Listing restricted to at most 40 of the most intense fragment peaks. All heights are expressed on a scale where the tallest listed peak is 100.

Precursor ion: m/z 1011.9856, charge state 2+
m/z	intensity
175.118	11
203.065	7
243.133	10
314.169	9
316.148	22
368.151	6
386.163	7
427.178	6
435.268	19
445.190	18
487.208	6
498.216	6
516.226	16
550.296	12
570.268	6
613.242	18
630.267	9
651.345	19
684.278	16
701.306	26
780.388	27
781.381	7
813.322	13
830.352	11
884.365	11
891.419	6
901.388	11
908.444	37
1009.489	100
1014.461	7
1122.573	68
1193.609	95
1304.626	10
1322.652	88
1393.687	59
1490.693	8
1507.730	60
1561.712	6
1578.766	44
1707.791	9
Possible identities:
1. SDLEANAEALTQETDFLR - 99%
Modifications: none
Monoisotopic mass: 2021.9542 Da
Mass error: +1.2 ppm
Intensity explained: 97%
Bonds covered: 15 of 17
Precursor neutral mass: 2021.957 Da
Residues the ladder does not order: S1-D2, F16-L17
Peaks accounted for:
y1 175.118
b2 203.065
internal-LE 243.133
internal-LEA 314.169
b3 316.148
internal-EANA 386.163
b4-H2O 427.178
y3 435.268
b4 445.190
b5-H2O 498.216
b5 516.226
y4 550.296
b6-NH3 613.242
b6 630.267
y5 651.345
b7-NH3 684.278
b7 701.306
y6 780.388
y14-NH3++ 781.381
b8-NH3 813.322
b8 830.352
b9-NH3 884.365
y7-NH3 891.419
b9 901.388
y7 908.444
y8 1009.489
b10 1014.461
y9 1122.573
y10 1193.609
y11-H2O 1304.626
y11 1322.652
y12 1393.687
y13-NH3 1490.693
y13 1507.730
y14 1578.766
y15 1707.791

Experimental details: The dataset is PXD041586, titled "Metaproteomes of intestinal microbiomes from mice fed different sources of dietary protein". The sample: strain: C57BL/6J; material: feces; treatment: 20% casein protein diet. Enzyme used for proteolysis: trypsin. Measured on Q Exactive HF (HCD).